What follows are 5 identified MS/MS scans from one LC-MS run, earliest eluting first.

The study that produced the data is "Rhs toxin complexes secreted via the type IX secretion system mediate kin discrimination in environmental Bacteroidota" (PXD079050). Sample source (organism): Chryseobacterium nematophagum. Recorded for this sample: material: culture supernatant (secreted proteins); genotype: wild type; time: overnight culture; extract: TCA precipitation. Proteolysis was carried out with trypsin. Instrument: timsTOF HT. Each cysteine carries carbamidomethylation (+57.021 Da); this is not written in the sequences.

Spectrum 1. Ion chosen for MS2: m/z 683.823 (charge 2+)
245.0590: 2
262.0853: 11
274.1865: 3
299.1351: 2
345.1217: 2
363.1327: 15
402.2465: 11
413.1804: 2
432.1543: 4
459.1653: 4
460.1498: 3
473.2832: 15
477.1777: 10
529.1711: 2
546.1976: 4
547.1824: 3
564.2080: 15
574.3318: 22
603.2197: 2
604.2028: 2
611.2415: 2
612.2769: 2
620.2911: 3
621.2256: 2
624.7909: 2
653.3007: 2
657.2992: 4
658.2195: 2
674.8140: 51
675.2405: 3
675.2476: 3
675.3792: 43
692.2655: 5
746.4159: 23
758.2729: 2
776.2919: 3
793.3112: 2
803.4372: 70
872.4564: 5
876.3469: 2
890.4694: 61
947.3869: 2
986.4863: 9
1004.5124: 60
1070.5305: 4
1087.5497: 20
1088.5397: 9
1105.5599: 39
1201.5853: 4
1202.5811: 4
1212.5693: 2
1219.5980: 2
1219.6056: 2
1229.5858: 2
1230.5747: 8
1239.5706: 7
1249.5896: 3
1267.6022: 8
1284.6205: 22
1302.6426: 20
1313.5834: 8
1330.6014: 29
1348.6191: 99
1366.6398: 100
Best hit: M[+15.9949]NTNSGATTAQVR (99%)
Molecular formula: C52H91N19O22S
Organism: Chryseobacterium nematophagum
Neutral mass: 1365.631 Da
Order not shown by the fragments: V12-R13
Labelled peaks:
- 245.06: b2-NH3
- 262.09: b2
- 274.19: y2
- 299.14: b3-CH4SO
- 345.12: b3-H2O
- 363.13: b3
- 402.25: y3
- 413.18: b4-CH4SO
- 459.17: b4-H2O
- 460.15: b4-NH3
- 473.28: y4
- 477.18: b4
- 546.20: b5-H2O
- 547.18: b5-NH3
- 564.21: b5
- 574.33: y5
- 603.22: b6-H2O
- 604.20: b6-NH3
- 621.23: b6
- 674.81: prec-H2O++
- 675.24: b7-NH3
- 675.38: y6
- 692.27: b7
- 746.42: y7
- 776.29: b8-NH3
- 793.31: b8
- 803.44: y8
- 872.46: y9-H2O
- 876.35: b9-H2O
- 890.47: y9
- 947.39: b10-H2O
- 1004.51: y10
- 1087.55: y11-H2O
- 1088.54: y11-NH3
- 1105.56: y11
- 1201.59: y12-H2O
- 1202.58: y12-NH3
- 1219.61: y12
- 1366.64: prec

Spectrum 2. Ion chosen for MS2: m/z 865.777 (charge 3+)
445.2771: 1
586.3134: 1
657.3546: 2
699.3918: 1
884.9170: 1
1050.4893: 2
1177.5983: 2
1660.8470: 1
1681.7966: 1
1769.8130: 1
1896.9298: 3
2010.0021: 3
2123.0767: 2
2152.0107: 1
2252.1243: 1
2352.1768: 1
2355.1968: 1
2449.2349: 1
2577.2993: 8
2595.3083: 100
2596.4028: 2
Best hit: ELTELLKSPENYKDFMPDGLQK (90%)
Molecular formula: C116H183N27O38S
Organism: Chryseobacterium nematophagum
Neutral mass: 2594.309 Da
Order not shown by the fragments: E1-T3, P9-K13, F15-M16, P17-D18, G19-Q21
Labelled peaks:
- 445.28: y4
- 586.31: b5
- 657.35: y6
- 699.39: b6
- 884.92: y15++
- 1050.49: y9
- 1660.85: b14
- 1681.80: y14
- 1896.93: y16
- 2010.00: y17
- 2123.08: y18
- 2252.12: y19
- 2449.23: b21
- 2595.31: prec

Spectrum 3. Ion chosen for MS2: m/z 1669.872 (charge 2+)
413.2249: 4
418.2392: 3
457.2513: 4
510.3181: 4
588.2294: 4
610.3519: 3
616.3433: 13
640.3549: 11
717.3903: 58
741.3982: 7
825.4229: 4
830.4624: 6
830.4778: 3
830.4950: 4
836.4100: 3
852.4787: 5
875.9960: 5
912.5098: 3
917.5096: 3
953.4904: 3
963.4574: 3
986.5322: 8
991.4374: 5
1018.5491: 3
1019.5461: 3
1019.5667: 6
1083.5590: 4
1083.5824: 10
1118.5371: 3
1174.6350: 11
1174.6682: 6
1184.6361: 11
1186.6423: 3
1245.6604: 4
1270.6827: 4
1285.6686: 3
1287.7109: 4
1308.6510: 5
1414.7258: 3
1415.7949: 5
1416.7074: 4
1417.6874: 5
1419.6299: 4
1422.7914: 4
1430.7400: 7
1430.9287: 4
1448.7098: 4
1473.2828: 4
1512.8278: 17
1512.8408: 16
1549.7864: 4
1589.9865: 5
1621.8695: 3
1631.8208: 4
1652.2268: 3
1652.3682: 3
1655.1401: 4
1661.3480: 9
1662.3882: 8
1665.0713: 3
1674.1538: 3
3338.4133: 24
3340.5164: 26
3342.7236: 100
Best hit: NLPALMTTQITTYTYNPQIGVTSITPTSGVR (99%)
Molecular formula: C147H240N38O48S
Organism: Chryseobacterium nematophagum
Neutral mass: 3337.729 Da
Order not shown by the fragments: N1-M6, T8-I10, Y13-T14, Y15-N16, G20-V21, P26-T27, S28-R31
Labelled peaks:
- 413.22: int(PALM)
- 418.24: y4
- 616.34: y6
- 640.35: b6
- 717.39: y7
- 741.40: b7
- 825.42: b8-NH3
- 830.48: y8
- 917.51: y9
- 953.49: b9-NH3
- 1018.55: y10
- 1019.55: y10 iso1
- 1083.58: b10
- 1174.64: y12
- 1184.64: b11
- 1270.68: y13-NH3
- 1285.67: b12
- 1287.71: y13
- 1415.79: y14
- 1430.74: b13-H2O
- 1512.84: y15
- 1549.79: b14
- 1661.35: prec-NH3++

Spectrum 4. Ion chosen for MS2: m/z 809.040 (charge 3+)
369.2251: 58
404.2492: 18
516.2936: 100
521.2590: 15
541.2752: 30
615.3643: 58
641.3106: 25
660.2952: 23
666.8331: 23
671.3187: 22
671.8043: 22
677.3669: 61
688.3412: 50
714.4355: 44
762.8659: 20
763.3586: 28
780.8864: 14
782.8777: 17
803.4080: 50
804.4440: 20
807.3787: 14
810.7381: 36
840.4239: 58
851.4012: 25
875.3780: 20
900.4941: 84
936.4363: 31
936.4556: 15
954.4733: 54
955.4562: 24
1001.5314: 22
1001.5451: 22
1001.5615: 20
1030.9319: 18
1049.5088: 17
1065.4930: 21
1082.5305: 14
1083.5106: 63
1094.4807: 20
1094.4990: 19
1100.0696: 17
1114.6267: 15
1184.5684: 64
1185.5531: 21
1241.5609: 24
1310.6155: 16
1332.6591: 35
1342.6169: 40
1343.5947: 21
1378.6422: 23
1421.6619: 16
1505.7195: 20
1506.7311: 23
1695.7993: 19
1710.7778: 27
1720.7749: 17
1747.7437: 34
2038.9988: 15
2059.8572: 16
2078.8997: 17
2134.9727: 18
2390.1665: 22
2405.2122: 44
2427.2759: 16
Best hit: LAQNNFYENFTENYCLGISK (99%)
Molecular formula: C108H157N27O35S
Neutral mass: 2424.098 Da
Order not shown by the fragments: L1-N5, E8-N9, C15-L16, I18-K20
Labelled peaks:
- 404.25: y4
- 541.28: b5
- 671.32: b6-NH3
- 677.37: y6
- 688.34: b6
- 840.42: y7
- 851.40: b7
- 936.46: y8-H2O
- 954.47: y8
- 1065.49: y9-H2O
- 1083.51: y9
- 1094.50: b9
- 1184.57: y10
- 1241.56: b10
- 1342.62: b11
- 1720.77: y14-NH3
- 2078.90: b17

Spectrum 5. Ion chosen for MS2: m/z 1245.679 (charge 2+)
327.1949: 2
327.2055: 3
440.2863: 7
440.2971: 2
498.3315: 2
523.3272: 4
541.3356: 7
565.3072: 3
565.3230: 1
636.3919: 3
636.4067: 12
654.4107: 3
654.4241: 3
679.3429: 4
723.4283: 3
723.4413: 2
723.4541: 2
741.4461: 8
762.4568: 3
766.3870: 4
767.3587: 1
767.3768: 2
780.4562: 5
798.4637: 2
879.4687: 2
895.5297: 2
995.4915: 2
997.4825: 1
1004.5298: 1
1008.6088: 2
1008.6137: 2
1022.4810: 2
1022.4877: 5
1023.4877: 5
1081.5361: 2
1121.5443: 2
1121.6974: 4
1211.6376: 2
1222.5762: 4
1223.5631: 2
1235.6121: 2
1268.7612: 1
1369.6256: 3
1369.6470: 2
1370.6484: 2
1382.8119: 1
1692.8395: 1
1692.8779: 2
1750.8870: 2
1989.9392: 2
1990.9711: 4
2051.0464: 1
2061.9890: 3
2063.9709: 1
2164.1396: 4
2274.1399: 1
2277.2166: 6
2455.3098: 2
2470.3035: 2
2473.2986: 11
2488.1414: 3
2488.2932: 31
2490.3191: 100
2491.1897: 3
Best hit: NVLLTLSGPLLFNGGDLSNGFSVR (99%)
Molecular formula: C112H180N30O34
Organism: Chryseobacterium nematophagum
Neutral mass: 2489.343 Da
Order not shown by the fragments: N1-V2, G14-D16, G20-R24
Labelled peaks:
- 327.21: b3
- 440.29: b4
- 523.33: b5-H2O
- 541.34: b5
- 565.31: y5
- 636.41: b6-H2O
- 654.42: b6
- 679.34: y6
- 723.44: b7-H2O
- 741.45: b7
- 766.39: y7
- 780.46: b8-H2O
- 798.46: b8
- 879.47: y8
- 895.53: b9
- 1008.61: b10
- 1121.70: b11
- 1222.58: y12
- 1268.76: b12
- 1369.65: y13
- 1370.65: y13 iso1
- 1382.81: b13
- 1692.88: y16
- 2051.05: y20
- 2164.14: y21
- 2277.22: y22
- 2490.32: prec